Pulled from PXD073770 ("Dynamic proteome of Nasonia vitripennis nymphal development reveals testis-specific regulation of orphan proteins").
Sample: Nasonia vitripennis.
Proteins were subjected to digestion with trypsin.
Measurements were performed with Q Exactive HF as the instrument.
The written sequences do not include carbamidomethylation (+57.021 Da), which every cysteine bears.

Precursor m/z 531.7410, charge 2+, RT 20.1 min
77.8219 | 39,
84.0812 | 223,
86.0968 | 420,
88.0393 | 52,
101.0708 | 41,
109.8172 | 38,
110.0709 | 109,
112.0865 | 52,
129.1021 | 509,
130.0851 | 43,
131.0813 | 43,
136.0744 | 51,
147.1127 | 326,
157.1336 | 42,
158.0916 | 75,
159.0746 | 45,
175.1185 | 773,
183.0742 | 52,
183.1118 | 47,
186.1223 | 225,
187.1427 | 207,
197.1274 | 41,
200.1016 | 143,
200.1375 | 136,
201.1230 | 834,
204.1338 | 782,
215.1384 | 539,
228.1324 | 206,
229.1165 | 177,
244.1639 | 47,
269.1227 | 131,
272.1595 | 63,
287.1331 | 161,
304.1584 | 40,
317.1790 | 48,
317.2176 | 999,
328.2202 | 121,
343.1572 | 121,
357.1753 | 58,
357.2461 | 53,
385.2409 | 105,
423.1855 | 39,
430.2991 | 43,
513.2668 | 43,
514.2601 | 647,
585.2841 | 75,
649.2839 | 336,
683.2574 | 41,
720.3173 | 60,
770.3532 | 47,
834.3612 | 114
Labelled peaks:
- 147.1127: y1
- 423.1855: y3
- 649.2839: y5
- 720.3173: y6
- 834.3612: y7
- 229.1165: b2
- 343.1572: b3
- 129.1021: y1-H2O
- 130.0851: y1-NH3
- 585.2841: y5-CH4SO
- 88.0393: a1
- 201.1230: a2
- 84.0812: immonium K-NH3
- 86.0968: immonium L/I
Possible sequences:
1. DINAPEEM(ox)K (confidence 0.99)
Mods: oxidation on M8 | Precursor mass error: -2.3 ppm | Protein: Eukaryotic translation initiation factor 3 subunit E (A0A7M7G5Q9) | Neutral mass: 1061.467 Da | Stretches of unproven order: D1-I2, P5-E6, E7-M8